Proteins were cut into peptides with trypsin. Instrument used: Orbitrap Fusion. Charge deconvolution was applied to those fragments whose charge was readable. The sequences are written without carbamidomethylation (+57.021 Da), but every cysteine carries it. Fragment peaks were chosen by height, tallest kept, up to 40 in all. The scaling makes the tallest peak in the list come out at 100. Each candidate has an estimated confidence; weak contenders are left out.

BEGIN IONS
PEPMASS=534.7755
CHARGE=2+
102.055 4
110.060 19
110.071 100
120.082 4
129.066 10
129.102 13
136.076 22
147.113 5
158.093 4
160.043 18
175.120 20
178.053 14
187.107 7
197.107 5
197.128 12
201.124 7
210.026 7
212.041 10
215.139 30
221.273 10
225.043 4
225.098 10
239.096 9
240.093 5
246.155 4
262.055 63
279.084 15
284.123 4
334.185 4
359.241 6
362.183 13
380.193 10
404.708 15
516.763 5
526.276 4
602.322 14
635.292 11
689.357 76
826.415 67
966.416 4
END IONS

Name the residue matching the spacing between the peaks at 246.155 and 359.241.
Measured gap 113.086 versus residue mass 113.084: a match to leucine or isoleucine (L/I).

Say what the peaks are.
110.07 (immonium H), 689.36 (y6), 826.42 (y7), 215.14 (a2), 175.12 (y1), 404.71 (y7-H2O++), 602.32 (y5), 362.18 (b3-H2O), 225.10 (internal-HS), 380.19 (b3), 359.24 (y3), 102.06 (a1), 158.09 (y1-NH3), 246.16 (y2)

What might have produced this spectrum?
EIHSNEIAR (confidence 0.99)

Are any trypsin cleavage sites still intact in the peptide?
It has none.

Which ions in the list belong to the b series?
b3.

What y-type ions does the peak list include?
y1, y2, y3, y5, y6 and y7.